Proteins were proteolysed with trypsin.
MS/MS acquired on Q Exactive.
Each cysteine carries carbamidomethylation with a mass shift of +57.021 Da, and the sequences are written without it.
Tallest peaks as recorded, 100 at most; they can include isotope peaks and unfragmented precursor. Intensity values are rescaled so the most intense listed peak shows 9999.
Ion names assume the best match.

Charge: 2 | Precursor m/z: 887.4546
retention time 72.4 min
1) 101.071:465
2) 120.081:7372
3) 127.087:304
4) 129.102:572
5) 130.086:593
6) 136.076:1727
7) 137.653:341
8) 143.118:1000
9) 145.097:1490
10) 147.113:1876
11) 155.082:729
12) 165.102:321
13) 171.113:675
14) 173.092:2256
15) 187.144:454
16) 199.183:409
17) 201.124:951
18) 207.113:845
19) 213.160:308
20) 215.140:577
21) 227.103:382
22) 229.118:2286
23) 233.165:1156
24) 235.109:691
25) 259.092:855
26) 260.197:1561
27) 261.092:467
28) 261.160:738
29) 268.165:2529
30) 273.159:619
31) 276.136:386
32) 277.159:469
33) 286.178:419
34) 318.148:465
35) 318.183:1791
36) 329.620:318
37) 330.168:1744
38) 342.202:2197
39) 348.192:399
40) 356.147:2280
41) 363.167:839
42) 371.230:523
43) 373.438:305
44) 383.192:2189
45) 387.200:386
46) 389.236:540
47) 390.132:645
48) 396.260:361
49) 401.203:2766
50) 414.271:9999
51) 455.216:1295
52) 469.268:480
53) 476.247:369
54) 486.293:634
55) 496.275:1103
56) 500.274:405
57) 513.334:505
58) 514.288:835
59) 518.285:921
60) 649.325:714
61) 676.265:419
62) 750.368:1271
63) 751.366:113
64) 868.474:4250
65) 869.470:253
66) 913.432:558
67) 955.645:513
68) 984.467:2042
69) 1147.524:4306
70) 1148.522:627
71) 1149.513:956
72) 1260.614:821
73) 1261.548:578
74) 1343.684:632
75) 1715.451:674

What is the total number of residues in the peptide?
A total of 15 residues.

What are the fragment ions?
y1-18 (129.102) | y1-17 (130.086) | Imm-Y (136.076) | a2 (145.097) | y1 (147.113) | b2-18 (155.082) | b2 (173.092) | y2 (260.197) | b3-18 (268.165) | b3 (286.178) | int TID (330.168) | int IDL (342.202) | int IYA (348.192) | y3-18 (371.230) | b4-18 (383.192) | y3 (389.236) | int MEE (390.132) | b4 (401.203) | a5 (486.293) | b5-18 (496.275) | y4-18 (500.274) | b5 (514.288) | y4 (518.285) | y5 (649.325) | y6 (750.368) | y6 M+1 (751.366) | y7 (913.432) | y8 (984.467) | y9 (1147.524) | y9 M+1 (1148.522) | y10 (1260.614)

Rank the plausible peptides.
  ATIDLIYAYTMEELK | very high

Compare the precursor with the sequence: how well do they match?
Calculated m/z 887.4526 implies an error of +2.3 ppm.

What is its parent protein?
Peptidase M42 family protein (yhfE, S5ZY72, Treponema pedis), residues 363 to 377.

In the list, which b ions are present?
b2, b3, b4 and b5.